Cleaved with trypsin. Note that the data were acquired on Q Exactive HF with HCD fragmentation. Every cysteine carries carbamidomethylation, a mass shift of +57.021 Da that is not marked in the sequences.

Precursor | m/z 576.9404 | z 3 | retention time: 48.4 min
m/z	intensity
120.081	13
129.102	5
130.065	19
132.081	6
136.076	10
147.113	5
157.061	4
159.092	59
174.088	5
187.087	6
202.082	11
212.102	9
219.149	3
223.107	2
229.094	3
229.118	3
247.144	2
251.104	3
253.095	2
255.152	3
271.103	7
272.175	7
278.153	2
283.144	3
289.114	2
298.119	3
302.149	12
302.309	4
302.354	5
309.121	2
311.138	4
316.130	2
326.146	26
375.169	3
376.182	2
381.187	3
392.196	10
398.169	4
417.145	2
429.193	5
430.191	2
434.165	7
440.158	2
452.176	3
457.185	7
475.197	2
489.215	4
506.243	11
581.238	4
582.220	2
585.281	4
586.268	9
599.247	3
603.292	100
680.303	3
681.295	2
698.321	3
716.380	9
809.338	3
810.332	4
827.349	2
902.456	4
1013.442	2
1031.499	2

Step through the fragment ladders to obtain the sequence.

Converting the precursor at m/z 576.9404 (3+) to neutral mass gives 1727.799 Da.

y ladder, starting at 19.018 for water plus a proton, read from the C-terminus:
y1 147.113: +128.095 = K
y2 278.153: +131.040 = M
y3 392.196: +114.043 = N
y4 506.243: +114.047 = N
y5 603.292: +97.049 = P
y6 716.380: +113.088 = L/I
y7 902.456: +186.076 = W
y8 1031.499: +129.043 = E
The whole peptide (MH+) lies 697.31 above the last y ion, matching an unassigned stretch

b-ion ladder, read starting at the N-terminus, from a single proton (1.007):
b2 202.082: +201.075 = a gap (could be N + S, in either order)
b3 289.114: +87.032 = S
b4 452.176: +163.062 = Y
b5 599.247: +147.071 = F
b6 698.321: +99.074 = V
b8 1013.442: +315.121 = a gap (could be E + W, in either order)

That gives <201.075>SYFVEWLPNNMK; these steps do not settle the rest. L = Leu or Ile.

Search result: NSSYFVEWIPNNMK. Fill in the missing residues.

NS weighs 201.075, for the gap of 201.075.
Calculated mass 1727.798 Da; observed 1727.799 Da.

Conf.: 0.99
Annotation:
| m/z | ion |
|---|---|
| 603.292 | y5 |
| 159.092 | imm. W |
| 326.146 | int PNN |
| 120.081 | imm. F |
| 302.149 | y5(2+) |
| 506.243 | y4 |
| 202.082 | b2 |
| 392.196 | y3 |
| 136.076 | imm. Y |
| 716.380 | y6 |
| 586.268 | y5-NH3 |
| 212.102 | int PN |
| 457.185 | int PNNM |
| 271.103 | b3-H2O |
| 434.165 | b4-H2O |
| 129.102 | y1-H2O |
| 174.088 | a2 |
| 147.113 | y1 |
| 810.332 | b7-NH3 |
| 398.169 | int SYF |
| 489.215 | y4-NH3 |
| 902.456 | y7 |
| 581.238 | b5-H2O |
| 311.138 | int YF |
| 219.149 | int FV-CO |
| 298.119 | int EW-H2O |
| 283.144 | int YF-CO |
| 375.169 | y3-NH3 |
| 251.104 | int SY |
| 229.094 | int NN |
| 599.247 | b5 |
| 229.118 | int VE |
| 698.321 | b6 |
| 680.303 | b6-H2O |
| 452.176 | b4 |
| 316.130 | int EW |
| 582.220 | b5-NH3 |
| 278.153 | y2 |
| 289.114 | b3 |
| 1013.442 | b8 |
| 247.144 | int FV |
| 1031.499 | y8 |
| 223.107 | int SY-CO |
| 681.295 | b6-NH3 |